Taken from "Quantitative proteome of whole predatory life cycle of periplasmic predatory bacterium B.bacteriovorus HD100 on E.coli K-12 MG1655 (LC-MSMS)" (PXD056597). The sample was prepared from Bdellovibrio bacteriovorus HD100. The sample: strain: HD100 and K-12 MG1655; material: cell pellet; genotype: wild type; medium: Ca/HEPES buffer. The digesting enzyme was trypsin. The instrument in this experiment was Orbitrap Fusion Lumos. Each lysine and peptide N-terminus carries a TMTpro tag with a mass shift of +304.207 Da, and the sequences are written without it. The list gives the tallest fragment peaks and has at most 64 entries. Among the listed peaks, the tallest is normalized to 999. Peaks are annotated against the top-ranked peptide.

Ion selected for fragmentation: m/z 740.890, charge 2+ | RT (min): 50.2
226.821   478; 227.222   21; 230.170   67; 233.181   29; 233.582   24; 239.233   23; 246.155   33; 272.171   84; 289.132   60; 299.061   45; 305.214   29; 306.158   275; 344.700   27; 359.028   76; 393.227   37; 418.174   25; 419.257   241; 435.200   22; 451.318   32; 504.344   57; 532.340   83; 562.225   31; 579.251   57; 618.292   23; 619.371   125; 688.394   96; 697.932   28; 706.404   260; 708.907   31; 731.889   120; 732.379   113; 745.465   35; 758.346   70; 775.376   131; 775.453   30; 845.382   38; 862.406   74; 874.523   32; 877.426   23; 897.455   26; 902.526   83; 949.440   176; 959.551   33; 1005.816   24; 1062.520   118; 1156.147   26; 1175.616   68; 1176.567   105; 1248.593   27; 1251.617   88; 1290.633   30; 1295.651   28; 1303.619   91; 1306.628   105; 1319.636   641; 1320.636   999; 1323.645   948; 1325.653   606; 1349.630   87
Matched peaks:
y2 306.158
b4 706.404
b1 419.257
y9 949.440
y7 775.376
b3 619.371
precursor-18^2 731.889
y10 1062.520
precursor-17^2 732.379
b4-18 688.394
b6 902.526
b2 532.340
y8 862.406
y7-17 758.346
b9 1175.616
y2-17 289.132
a2 504.344
y5 579.251
y8-17 845.382
b7 959.551
y5-17 562.225
cleaved tag 305.214
y3-17 418.174
y3 435.200
Call: NISSPVGSEMR
Confidence: 99%
Modifications: only the fixed ones; Calculated monoisotopic mass: 1479.7676 Da; Matched intensity: 32%; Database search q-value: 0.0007; Protein match: 1,4-dihydroxy-2-naphthoate octaprenyltransferase (menA, Q6MQB8); Taxon: Bdellovibrio bacteriovorus; Order taken from the database: P5-V6, M10-R11